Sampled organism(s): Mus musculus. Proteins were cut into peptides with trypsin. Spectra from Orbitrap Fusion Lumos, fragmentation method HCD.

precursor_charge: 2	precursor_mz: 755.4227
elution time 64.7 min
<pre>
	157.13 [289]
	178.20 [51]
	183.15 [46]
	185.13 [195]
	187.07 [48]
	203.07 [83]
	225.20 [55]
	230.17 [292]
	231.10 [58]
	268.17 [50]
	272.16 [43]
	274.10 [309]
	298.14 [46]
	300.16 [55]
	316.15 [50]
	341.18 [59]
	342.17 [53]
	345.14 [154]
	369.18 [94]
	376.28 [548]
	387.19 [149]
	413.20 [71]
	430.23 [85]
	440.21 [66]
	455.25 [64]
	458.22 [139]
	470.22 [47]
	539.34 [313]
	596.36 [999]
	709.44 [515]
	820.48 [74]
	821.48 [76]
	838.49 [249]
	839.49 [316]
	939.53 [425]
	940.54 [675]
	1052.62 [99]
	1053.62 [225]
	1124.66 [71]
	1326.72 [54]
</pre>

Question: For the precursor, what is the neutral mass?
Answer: The calculation (m/z − 1.00728) × 2 returns 1508.831 Da.

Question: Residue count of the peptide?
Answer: 12 amino acid residues.

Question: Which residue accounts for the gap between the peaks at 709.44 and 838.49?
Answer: The interval measures 129.05 and matches glutamate (E), residue mass 129.04.

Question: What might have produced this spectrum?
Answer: ALSDALTELGYK(+229.16)
P(correct): 99%
Other possibilities: none close

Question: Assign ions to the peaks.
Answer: 157.13 a2 | 185.13 b2 | 187.07 int. DA | 203.07 int. SD | 230.17 intact tag | 231.10 int. TE | 272.16 b3 | 274.10 int. SDA | 298.14 int. LSD-H2O | 300.16 int. DAL | 316.15 int. LSD | 369.18 b4-H2O | 376.28 y1 | 387.19 b4 | 430.23 a5 | 440.21 b5-H2O | 458.22 b5 | 539.34 y2 | 596.36 y3 | 709.44 y4 | 820.48 y5-H2O | 821.48 y5-H2O iso1 | 838.49 y5 | 939.53 y6 | 1052.62 y7

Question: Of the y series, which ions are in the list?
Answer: y1, y2, y3, y4, y5, y6 and y7.